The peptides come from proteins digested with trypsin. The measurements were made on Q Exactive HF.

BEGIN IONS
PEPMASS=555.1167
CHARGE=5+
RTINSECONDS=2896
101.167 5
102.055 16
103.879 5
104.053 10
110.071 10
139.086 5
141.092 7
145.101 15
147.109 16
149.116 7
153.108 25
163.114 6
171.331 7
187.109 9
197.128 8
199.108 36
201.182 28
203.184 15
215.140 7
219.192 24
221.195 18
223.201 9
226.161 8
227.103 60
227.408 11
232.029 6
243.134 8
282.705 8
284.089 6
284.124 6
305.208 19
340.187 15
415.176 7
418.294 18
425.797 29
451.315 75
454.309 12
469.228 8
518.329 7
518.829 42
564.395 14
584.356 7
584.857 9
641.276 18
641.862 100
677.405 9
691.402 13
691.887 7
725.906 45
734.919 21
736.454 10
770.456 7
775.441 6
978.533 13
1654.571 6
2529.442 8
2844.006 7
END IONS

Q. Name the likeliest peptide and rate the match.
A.
* [+304.2054]-LK[+304.2054]GEMDVSVPELEGDLK[+304.2054] | 99%

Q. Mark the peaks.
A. 451.315 (y1); 226.161 (y1^2+); 564.395 (y2); 282.705 (y2^2+); 736.454 (y4); 418.294 (b1); 425.797 (b2^2+); 454.309 (b3^2+); 518.829 (b4^2+); 584.356 (b5^2+); 641.862 (b6^2+); 691.402 (b7^2+); 734.919 (b8^2+); 725.906 (b8-H2O^2+); 775.441 (b9-H2O^2+); 197.128 (int(VP)); 199.108 (int(PE-CO)); 215.140 (int(EL-CO)); 227.103 (int(PE)); 243.134 (int(EL)); 340.187 (int(PEL)); 415.176 (int(LEGD)); 469.228 (int(PELE)); 641.276 (int(PELEGD)); 102.055 (imm(E)); 104.053 (imm(M)); 305.208 (whole tag); 584.857 (b5^2+ isotope)

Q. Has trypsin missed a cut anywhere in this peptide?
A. The chain stayed uncut after K2, which makes 1.